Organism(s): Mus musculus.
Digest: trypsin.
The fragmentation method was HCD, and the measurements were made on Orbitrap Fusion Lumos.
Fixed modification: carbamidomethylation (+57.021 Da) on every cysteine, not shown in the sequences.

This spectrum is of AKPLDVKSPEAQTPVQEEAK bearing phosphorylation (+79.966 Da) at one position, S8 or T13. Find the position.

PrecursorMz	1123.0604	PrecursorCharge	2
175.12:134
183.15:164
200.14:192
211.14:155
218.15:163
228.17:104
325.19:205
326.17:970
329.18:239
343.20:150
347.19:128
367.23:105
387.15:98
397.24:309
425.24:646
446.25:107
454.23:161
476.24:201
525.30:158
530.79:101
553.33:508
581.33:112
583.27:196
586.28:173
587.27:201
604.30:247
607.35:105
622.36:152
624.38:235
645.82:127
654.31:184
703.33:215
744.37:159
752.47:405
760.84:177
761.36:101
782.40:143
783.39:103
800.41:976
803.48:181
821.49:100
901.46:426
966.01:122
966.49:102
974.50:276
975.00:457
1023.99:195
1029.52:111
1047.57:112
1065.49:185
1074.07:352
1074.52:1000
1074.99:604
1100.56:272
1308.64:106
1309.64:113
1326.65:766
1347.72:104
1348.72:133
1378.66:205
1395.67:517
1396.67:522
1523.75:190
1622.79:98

The peptide is AKPLDVKS[Phospho]PEAQTPVQEEAK, with the modification on S8. S8 accounts for y8 at 901.46, y10 at 1100.56 and y12 at 1326.65, which T13 cannot do.

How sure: 0.99
Labelled peaks: internal PL-CO = 183.15 | b2 = 200.14 | internal PL = 211.14 | y2 = 218.15 | internal VK = 228.17 | internal PVQ = 325.19 | internal PLD = 326.17 | y3-H2O = 329.18 | internal DVK = 343.20 | y3 = 347.19 | internal QEE = 387.15 | internal PLDV = 425.24 | internal PVQE = 454.23 | y4 = 476.24 | b5 = 525.30 | internal PLDVK = 553.33 | internal PVQEE = 583.27 | y5-H2O = 586.28 | y5-NH3 = 587.27 | y5 = 604.30 | b6-NH3 = 607.35 | b6 = 624.38 | internal PVQEEA = 654.31 | b7 = 752.47 | y7-H2O = 782.40 | y7-NH3 = 783.39 | y7 = 800.41 | b8-H3PO4 = 821.49 | y8 = 901.46 | y18-H3PO4²⁺ = 974.50 | y18-H3PO4²⁺+i = 975.00 | y9 = 1029.52 | prec-H3PO4²⁺ = 1074.07 | y10 = 1100.56 | y12-H2O = 1308.64 | y12-NH3 = 1309.64 | y12 = 1326.65 | b13-H3PO4 = 1347.72 | b13-H3PO4+i = 1348.72 | y13-H3PO4 = 1395.67 | y13-H3PO4+i = 1396.67 | y14-H3PO4 = 1523.75